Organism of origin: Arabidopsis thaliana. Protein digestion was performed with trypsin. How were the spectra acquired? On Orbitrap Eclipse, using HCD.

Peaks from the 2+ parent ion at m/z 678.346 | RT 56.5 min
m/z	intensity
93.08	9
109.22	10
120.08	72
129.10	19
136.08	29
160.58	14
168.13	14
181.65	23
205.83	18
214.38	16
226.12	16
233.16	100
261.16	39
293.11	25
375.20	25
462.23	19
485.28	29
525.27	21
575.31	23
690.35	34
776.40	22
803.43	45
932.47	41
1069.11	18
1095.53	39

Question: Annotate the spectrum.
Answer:
  120.08 imm F
  129.10 y_1-H2O
  136.08 imm Y
  233.16 a_2
  261.16 b_2
  293.11 int. YE
  375.20 y_3
  462.23 y_4
  575.31 y_5
  690.35 y_6
  803.43 y_7
  932.47 y_8
  1095.53 b_9

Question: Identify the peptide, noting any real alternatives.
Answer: FLYELDLSNNK
Probability: 0.99

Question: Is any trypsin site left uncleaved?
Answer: There are none.

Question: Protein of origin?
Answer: Leucine-rich repeat (LRR) family protein (AN1_LOCUS4092, A0A654EST8), residues 223 to 233 (other genes whose proteins hold it: 4).